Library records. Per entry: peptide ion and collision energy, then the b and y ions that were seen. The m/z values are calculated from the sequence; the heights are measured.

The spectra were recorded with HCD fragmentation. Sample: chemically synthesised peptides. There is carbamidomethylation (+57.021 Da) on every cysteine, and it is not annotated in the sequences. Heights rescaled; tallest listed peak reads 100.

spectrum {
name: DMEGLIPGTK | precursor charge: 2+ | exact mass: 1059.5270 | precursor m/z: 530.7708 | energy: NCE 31
> 147.113 1 (y1),
> 247.075 22 (b2),
> 248.160 3 (y2),
> 305.182 3 (y3),
> 376.117 4 (b3),
> 402.235 100 (y4),
> 433.139 6 (b4),
> 515.319 15 (y5),
> 546.223 5 (b5),
> 628.403 4 (y6),
> 685.424 35 (y7),
> 814.467 37 (y8)
}

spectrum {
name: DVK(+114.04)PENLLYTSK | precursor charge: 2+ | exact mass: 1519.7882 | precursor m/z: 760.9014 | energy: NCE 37
> 147.113 18 (y1),
> 215.103 10 (b2),
> 234.145 45 (y2),
> 335.193 42 (y3),
> 457.241 100 (b3),
> 498.256 71 (y4),
> 532.785 6 (y9^2+),
> 611.340 36 (y5),
> 653.854 9 (y10^2+),
> 703.388 2 (y11^2+),
> 724.424 11 (y6),
> 797.379 2 (b6),
> 838.467 19 (y7),
> 910.463 2 (b7),
> 967.509 11 (y8),
> 1064.562 96 (y9),
> 1306.700 3 (y10)
}

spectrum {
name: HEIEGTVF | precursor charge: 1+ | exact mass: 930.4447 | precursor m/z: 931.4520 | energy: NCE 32
> 267.109 100 (b2),
> 380.193 35 (b3),
> 509.235 27 (b4),
> 566.257 7 (b5),
> 667.305 16 (b6),
> 766.373 11 (b7)
}

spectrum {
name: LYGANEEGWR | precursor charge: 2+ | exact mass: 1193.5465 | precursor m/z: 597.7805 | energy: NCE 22
> 175.119 4 (y1),
> 277.155 42 (b2),
> 334.176 11 (b3),
> 361.198 1 (y2),
> 405.213 7 (b4),
> 418.220 9 (y3),
> 459.707 5 (y8^2+),
> 519.256 3 (b5),
> 541.239 34 (y9^2+),
> 547.262 11 (y4),
> 648.299 1 (b6),
> 676.305 8 (y5),
> 790.348 19 (y6),
> 861.385 7 (y7),
> 918.406 100 (y8),
> 1081.470 8 (y9)
}

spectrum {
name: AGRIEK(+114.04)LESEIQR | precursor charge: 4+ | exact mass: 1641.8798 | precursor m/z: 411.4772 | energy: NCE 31
> 129.066 4 (b2),
> 175.119 30 (y1),
> 208.634 6 (y3^2+),
> 285.167 15 (b3),
> 303.178 100 (y2),
> 385.219 13 (b6^2+),
> 398.251 6 (b4),
> 416.262 74 (y3),
> 441.761 6 (b7^2+),
> 506.283 5 (b8^2+),
> 527.294 49 (b5),
> 545.304 24 (y4),
> 614.320 13 (b10^2+),
> 632.336 31 (y5),
> 761.379 13 (y6),
> 769.432 15 (b6),
> 874.463 3 (y7),
> 882.516 4 (b7),
> 1011.558 3 (b8)
}